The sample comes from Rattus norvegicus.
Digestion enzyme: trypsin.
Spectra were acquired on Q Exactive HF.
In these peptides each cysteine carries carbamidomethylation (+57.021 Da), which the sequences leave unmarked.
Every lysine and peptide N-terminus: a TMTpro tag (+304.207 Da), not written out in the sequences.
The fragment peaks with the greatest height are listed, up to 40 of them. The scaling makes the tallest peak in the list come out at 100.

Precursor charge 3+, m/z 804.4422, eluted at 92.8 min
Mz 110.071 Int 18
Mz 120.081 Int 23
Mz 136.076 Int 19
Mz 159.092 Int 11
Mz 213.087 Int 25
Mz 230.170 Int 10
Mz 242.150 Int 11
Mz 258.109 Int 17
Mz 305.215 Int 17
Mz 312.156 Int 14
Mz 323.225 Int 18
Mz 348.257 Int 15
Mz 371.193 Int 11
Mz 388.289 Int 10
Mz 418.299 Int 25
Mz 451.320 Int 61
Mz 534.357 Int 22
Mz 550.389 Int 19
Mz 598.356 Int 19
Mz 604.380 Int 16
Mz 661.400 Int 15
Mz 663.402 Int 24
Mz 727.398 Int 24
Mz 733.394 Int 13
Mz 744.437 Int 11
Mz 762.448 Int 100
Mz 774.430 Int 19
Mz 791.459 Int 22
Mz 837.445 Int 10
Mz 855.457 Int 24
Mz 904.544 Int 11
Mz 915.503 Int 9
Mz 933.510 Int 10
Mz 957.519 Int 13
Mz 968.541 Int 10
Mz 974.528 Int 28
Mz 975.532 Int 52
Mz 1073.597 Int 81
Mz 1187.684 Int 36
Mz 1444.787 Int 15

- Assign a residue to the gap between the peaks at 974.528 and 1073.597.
  Delta = 99.069; match: valine (V) (residue mass 99.068).

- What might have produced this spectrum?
  LWGTPDVIQEIQEM[+15.9949]K
Chance of being right: 99%

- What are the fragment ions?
  159.092: imm. W, 213.087: PD internal, 242.150: IQ internal, 258.109: QE internal, 305.215: whole tag, 312.156: PDV internal, 371.193: IQE internal, 418.299: b1, 451.320: y1, 534.357: y2-64, 598.356: y2, 604.380: b2, 661.400: b3, 663.402: y3-64, 727.398: y3, 744.437: b4-18, 762.448: b4, 791.459: y4-64, 837.445: y4-18, 855.457: y4, 904.544: y5-64, 968.541: y5, 974.528: b6, 1073.597: b7

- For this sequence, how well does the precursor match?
  The computed m/z is 804.4427; the error is therefore -0.6 ppm.